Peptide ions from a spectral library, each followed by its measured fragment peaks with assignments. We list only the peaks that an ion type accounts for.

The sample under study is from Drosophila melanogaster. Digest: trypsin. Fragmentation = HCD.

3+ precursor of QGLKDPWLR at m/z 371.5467
101.072: 53 [a1]
158.093: 6 [a2]
159.092: 54 [imm(W)]
168.078: 21 [b2-H2O]
175.120: 43 [y1]
242.187: 5 [LK internal]
256.146: 8 [PW-CO internal]
262.646: 21 [b5-H2O²⁺]
271.178: 10 [a3]
281.162: 11 [b3-H2O]
284.140: 9 [PW internal]
286.172: 22 [y4²⁺]
288.204: 100 [y2]
409.257: 7 [b4-H2O]
410.241: 5 [b4-NH3]
474.284: 61 [y3]
524.285: 4 [b5-H2O]
525.269: 40 [b5-NH3]
571.338: 91 [y4]
622.322: 13 [b6-NH3]
686.364: 10 [y5]
Chance of being right: 99%

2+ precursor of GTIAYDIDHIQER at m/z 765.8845
101.072: 7 [imm(Q)]
110.072: 7 [imm(H)]
136.076: 21 [imm(Y)]
141.066: 7 [b2-H2O]
157.134: 6 [IA-CO internal]
159.077: 11 [b2]
175.120: 29 [y1]
185.129: 11 [IA internal]
244.166: 6 [a3]
254.151: 94 [b3-H2O]
272.161: 53 [b3]
279.099: 7 [YD internal]
304.163: 9 [y2]
315.204: 11 [a4]
325.188: 8 [b4-H2O]
343.199: 39 [b4]
350.136: 10 [AYD internal]
432.222: 31 [y3]
488.252: 12 [b5-H2O]
545.308: 23 [y4]
594.790: 20 [y9²⁺]
630.309: 23 [y10²⁺]
682.366: 100 [y5]
686.849: 9 [y11²⁺]
797.394: 62 [y6]
910.478: 57 [y7]
1025.506: 95 [y8]
1171.547: 7 [y9-NH3]
1188.570: 100 [y9]
1259.607: 71 [y10]
Chance of being right: 99%

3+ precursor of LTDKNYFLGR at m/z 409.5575
120.082: 100 [imm(F)]
136.076: 46 [imm(Y)]
143.119: 9 [LG-CO internal]
158.093: 13 [y1-NH3]
171.113: 7 [LG internal]
175.120: 51 [y1]
187.145: 27 [a2]
197.129: 12 [b2-H2O]
215.115: 14 [y2-NH3]
215.140: 25 [b2]
232.141: 42 [y2]
244.129: 12 [DK internal]
345.226: 86 [y3]
449.252: 11 [y7²⁺]
459.221: 7 [TDKN internal]
492.295: 62 [y4]
506.767: 7 [y8²⁺]
557.289: 11 [y9²⁺]
572.306: 8 [b5]
655.359: 60 [y5]
735.368: 9 [b6]
752.376: 11 [y6-NH3]
769.403: 86 [y6]
897.498: 8 [y7]
Chance of being right: 99%

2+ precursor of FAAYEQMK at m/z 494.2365
101.072: 3 [imm(Q)]
102.056: 5 [imm(E)]
115.087: 8 [AA-CO internal]
120.082: 100 [imm(F)]
129.103: 16 [y1-H2O]
130.087: 9 [y1-NH3]
136.076: 9 [imm(Y)]
143.082: 6 [AA internal]
147.114: 17 [y1]
191.119: 35 [a2]
207.114: 4 [AY-CO internal]
219.114: 24 [b2]
235.109: 7 [AY internal]
240.099: 4 [EQ-H2O internal]
258.110: 6 [EQ internal]
278.155: 6 [y2]
290.150: 3 [b3]
364.151: 3 [AYE internal]
388.203: 6 [y3-H2O]
389.187: 5 [y3-NH3]
406.214: 5 [y3]
421.173: 4 [YEQ internal]
492.210: 3 [AYEQ internal]
517.245: 4 [y4-H2O]
535.256: 8 [y4]
698.320: 16 [y5]
769.359: 34 [y6]
840.394: 15 [y7]
Chance of being right: 99%